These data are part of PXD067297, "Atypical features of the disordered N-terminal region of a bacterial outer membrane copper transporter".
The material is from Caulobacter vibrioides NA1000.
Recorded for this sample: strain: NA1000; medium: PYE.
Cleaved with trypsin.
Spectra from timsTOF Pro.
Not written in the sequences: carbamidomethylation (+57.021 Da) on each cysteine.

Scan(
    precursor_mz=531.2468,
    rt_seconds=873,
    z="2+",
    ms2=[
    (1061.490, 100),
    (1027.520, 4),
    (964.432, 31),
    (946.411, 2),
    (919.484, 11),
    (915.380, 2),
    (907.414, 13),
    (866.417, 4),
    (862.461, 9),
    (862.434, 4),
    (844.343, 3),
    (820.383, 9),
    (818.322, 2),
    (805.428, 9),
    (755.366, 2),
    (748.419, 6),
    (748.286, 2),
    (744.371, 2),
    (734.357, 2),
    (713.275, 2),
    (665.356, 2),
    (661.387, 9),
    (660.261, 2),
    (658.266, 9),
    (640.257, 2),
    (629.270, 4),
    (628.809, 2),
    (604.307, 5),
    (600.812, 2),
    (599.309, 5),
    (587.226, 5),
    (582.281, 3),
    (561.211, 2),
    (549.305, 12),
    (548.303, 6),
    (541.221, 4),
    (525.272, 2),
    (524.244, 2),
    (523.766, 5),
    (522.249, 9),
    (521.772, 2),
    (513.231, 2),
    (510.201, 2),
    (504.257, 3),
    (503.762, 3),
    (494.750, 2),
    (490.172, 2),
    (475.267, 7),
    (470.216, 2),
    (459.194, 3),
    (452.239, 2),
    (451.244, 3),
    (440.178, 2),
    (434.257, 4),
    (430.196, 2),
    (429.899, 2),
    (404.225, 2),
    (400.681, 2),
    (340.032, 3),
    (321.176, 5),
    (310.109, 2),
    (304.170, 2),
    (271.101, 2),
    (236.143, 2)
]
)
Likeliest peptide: PGSSEEAWAK 99%
Modified residues: none | Elemental formula: C46H68N12O17 | Monoisotopic mass: 1060.4825 Da | Precursor mass error: -3.3 ppm | Bond coverage: 8 of 9 | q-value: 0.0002 | Protein match: Peptidoglycan-associated lipoprotein (pal, A0A0H3CC28) | Position in protein: 166-175 | Protein's organism: Caulobacter vibrioides | Specificity: one end was not made by the enzyme | Order taken from the database: S4-E5
Fragment assignments:
precursor	1061.49
y9	964.43
y8	907.41
y7	820.38
b7	658.27
y4	475.27
b6	587.23
y5	604.31
b8	844.34
b7-H2O	640.26
b9	915.38
y3	404.23
b5-H2O	440.18